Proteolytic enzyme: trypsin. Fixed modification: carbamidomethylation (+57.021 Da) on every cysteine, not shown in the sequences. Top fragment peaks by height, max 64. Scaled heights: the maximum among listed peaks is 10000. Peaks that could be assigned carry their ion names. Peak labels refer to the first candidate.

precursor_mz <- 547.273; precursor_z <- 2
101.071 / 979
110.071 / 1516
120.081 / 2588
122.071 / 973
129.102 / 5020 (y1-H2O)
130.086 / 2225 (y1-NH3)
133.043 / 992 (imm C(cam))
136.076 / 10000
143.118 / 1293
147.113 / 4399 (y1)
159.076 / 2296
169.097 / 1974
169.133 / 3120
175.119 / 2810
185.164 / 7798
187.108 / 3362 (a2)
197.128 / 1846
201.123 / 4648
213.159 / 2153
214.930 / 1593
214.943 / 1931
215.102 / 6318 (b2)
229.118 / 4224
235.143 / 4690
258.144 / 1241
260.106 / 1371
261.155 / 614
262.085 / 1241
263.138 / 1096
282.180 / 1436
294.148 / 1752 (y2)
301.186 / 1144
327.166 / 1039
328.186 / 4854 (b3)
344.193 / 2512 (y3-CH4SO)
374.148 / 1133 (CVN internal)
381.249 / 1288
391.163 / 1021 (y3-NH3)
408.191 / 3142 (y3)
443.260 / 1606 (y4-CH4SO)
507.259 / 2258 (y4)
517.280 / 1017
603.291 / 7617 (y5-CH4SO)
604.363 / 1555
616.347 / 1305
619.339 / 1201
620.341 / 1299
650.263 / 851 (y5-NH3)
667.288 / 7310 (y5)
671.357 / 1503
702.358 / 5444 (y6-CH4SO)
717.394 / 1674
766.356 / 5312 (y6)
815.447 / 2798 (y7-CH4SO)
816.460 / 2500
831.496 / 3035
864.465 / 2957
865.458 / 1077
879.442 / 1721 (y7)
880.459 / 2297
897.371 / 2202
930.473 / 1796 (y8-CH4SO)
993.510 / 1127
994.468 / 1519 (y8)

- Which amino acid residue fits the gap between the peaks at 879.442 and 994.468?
  The spacing comes out at 115.026. That corresponds to aspartate (D), residue mass 115.027.

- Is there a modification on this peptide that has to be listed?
  Yes. Present: oxidation on M8.

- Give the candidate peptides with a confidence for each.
  VDLVCVNM(ox)K
Assignment confidence: 99%
Next best: nothing close

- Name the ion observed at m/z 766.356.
  m/z 766.356 is identified as y6, representing the last 6 residues (VCVNMK), charge 1+.

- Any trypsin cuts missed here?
  Zero missed sites.

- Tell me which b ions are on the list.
  b2 and b3.